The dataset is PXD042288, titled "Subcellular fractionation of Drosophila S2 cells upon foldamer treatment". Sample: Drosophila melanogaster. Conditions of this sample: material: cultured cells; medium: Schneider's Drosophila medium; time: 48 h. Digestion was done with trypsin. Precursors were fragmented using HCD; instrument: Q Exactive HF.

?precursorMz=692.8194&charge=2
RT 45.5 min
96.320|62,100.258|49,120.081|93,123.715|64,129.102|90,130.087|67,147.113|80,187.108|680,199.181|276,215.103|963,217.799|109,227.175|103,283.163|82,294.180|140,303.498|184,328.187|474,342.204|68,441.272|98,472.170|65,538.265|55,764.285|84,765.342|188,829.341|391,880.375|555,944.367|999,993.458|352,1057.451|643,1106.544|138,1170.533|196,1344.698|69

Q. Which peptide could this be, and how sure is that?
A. DVIIDGSM(ox)EDFK
ID confidence: 99%

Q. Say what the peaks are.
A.
120.081	Imm-F
129.102	y1-18
130.087	y1-17
147.113	y1
187.108	a2
199.181	int(II-28)
215.103	b2
227.175	int(II)
294.180	y2
328.187	b3
342.204	int(IID)
441.272	b4
765.342	y7-64
829.341	y7
880.375	y8-64
944.367	y8
993.458	y9-64
1057.451	y9
1106.544	y10-64
1170.533	y10

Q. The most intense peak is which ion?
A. Identity of m/z 944.367: y8 - the last 8 residues (DGSMEDFK), charge 1+.

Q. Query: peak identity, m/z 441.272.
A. The peak at m/z 441.272 is b4: the first 4 residues (DVII), charge 1+.

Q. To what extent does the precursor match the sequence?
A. Using the theoretical m/z of 692.8187, one obtains an error of +1.0 ppm.

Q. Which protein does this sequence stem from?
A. EG:22E5.5 protein (EG:22E5.5, Q7K7B5), residues 591 to 602; it is shared, with other genes numbering 1.